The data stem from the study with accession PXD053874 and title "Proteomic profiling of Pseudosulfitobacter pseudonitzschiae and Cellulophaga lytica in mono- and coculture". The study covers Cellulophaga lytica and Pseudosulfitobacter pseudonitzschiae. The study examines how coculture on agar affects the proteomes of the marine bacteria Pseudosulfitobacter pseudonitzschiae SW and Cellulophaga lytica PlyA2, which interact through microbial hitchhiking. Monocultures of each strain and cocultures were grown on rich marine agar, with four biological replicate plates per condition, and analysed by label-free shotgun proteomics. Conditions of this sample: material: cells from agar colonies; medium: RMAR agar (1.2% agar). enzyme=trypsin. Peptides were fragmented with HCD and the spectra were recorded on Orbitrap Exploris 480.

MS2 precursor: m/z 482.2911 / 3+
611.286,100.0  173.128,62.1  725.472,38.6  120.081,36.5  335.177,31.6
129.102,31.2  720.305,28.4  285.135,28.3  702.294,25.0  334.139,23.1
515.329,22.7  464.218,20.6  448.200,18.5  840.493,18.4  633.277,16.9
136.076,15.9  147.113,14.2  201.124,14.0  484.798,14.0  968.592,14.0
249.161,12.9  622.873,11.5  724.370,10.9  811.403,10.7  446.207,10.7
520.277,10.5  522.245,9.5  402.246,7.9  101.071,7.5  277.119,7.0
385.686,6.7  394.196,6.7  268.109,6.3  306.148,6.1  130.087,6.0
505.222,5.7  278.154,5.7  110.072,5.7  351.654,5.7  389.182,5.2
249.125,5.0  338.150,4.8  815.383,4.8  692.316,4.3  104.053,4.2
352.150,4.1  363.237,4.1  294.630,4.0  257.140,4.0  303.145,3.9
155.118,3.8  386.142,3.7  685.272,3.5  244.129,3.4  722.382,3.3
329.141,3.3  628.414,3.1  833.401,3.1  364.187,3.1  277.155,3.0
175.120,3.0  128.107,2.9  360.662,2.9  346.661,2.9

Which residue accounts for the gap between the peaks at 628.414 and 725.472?
The interval measures 97.058 and matches proline (P), residue mass 97.053.

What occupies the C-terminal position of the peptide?
Residue: arginine (R).

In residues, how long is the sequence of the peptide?
12 amino acid residues.

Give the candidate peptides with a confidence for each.
TVYIKDPIINIR
Match confidence: 99%
Alternatives: none in contention

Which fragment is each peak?
imm(Y) 136.08
a2 173.13
y1 175.12
b2 201.12
y6^2 363.24
b3 364.19
y3 402.25
y8^2 484.80
y4 515.33
YIKD internal 520.28
y10^2 622.87
y5 628.41
y6 725.47
y7 840.49
y8 968.59

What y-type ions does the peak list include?
y1, y3, y4, y5, y6, y7, y8 and y10.

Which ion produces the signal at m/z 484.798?
m/z 484.798 is labelled y8^2, which refers to the last 8 residues (KDPIINIR), charge 2+.

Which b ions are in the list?
b2 and b3.

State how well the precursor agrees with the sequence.
The expected m/z is 482.2889, making the error +4.5 ppm.